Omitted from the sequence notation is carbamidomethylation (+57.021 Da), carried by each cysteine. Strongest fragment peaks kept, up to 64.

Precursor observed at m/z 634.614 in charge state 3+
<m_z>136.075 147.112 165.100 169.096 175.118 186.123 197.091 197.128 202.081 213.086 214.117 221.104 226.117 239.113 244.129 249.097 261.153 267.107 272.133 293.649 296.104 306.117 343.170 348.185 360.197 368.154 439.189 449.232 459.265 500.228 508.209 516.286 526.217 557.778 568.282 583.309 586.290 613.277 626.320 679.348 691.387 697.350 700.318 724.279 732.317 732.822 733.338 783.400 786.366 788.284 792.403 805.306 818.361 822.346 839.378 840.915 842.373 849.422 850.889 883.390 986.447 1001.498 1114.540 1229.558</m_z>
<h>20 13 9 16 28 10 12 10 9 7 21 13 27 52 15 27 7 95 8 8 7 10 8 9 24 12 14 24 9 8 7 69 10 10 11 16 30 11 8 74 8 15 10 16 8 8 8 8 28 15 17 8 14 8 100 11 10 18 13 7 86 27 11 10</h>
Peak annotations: 175.12 = y_1 +R, 360.20 = y_3 +AN, 459.27 = y_4 +V, 516.29 = y_5 +G, 679.35 = y_6 +Y, 839.38 = y_7 +C, 986.45 = y_8 +F, 1114.54 = y_9 +K, 557.78 = y_9++, 1229.56 = y_10 +D, 732.32 = y_12++ +SM[+15.9949], 818.36 = y_14++ +TA, 267.11 = b_2 +HE, 368.15 = b_3 +T, 439.19 = b_4 +A, 526.22 = b_5 +S, 788.28 = b_7 +M[+15.9949]D, 272.13 = y_2-NH3, 343.17 = y_3-NH3, 822.35 = y_7-NH3, 700.32 = y_12-CH4SO++, 786.37 = y_14-CH4SO++, 249.10 = b_2-H2O, 508.21 = b_5-H2O, 239.11 = a_2, 613.28 = prec-CH4SO+++, 244.13 = internal-DK, 136.08 = imm. Y, 732.82 = y_12++ isotope
Hits:
#1 HETASM[+15.9949]DKFCYGVANR - 0.99
Modified residues: oxidation on M6
Molecular formula: C79H120N24O27S2
Calculated monoisotopic mass: 1900.8196 Da
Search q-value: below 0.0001
From protein: Glutamine synthetase (PTTT1_LOCUS15412, A0A8J9X178)
Organism: Phaeodactylum tricornutum
Observed mass: 1900.820 Da
Order not fixed by the main ion series: H1-E2, A14-N15

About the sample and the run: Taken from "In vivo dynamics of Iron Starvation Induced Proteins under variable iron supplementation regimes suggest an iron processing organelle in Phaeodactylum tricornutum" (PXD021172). The sample analysed here came from Phaeodactylum tricornutum. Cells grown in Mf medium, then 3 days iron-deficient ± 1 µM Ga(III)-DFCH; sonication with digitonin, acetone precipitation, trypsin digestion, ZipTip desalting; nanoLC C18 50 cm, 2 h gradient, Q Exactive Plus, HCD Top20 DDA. Recorded for this sample: material: cells. Protein cleavage by trypsin. Instrument used: Q Exactive Plus.